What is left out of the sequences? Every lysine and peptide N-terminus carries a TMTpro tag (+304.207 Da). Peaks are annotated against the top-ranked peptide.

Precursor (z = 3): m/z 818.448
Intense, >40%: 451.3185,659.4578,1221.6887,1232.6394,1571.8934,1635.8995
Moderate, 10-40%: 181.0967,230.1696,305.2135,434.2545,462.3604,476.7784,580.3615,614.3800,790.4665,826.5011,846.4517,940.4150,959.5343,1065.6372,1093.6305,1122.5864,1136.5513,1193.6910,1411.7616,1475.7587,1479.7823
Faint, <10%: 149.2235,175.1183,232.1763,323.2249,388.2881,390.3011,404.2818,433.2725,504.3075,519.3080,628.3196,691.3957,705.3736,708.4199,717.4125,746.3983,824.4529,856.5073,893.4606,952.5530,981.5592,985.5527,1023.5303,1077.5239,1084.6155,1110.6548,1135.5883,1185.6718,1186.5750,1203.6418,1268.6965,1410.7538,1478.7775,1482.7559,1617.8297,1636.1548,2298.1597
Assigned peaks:
intact tag: 305.2135
y1: 451.3185
y2: 580.3615
y3-NH3: 691.3957
y3: 708.4199
b4: 824.4529
a7: 1065.6372
b7: 1093.6305
y7: 1135.5883
a8: 1193.6910
b8: 1221.6887
y8: 1232.6394
Candidates:
- RFSEGVLQPPSQDQEK [0.90]
Molecular formula: C95[13C]14H175N25[15N]4O34
Intensity explained: 31%
Protein match: 182 kDa tankyrase-1-binding protein (Tnks1bp1, P58871)
Taxon: Mus musculus

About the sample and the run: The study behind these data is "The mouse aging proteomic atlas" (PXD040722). The sample originates from Mus musculus. Proteolysis was carried out with trypsin. The instrument used was Orbitrap Fusion Lumos.